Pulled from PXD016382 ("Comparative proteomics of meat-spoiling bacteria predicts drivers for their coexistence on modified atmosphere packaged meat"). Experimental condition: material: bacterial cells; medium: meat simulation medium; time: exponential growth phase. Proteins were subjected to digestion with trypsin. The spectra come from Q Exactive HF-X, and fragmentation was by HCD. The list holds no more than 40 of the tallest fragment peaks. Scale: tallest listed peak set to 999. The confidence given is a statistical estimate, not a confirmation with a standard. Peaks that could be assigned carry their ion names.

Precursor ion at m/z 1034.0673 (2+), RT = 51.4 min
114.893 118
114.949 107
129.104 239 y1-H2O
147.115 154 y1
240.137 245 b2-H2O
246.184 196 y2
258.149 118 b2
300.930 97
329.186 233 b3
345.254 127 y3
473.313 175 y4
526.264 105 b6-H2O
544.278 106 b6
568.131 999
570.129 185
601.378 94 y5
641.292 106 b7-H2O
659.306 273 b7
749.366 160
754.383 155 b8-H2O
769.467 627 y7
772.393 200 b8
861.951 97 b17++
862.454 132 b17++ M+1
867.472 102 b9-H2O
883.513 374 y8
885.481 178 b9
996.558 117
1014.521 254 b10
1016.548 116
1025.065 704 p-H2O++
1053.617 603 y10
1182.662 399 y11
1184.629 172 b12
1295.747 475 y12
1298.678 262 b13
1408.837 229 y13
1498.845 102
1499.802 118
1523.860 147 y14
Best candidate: EKASGADILEGLNPAQQVVK
Confidence in the match: firm, 99%
Mods: none; Elemental formula: C89H151N25O31; Measured neutral mass: 2066.120 Da; Order not shown by the fragments: E1-K2, S4-A6, G11-L12, P14-A15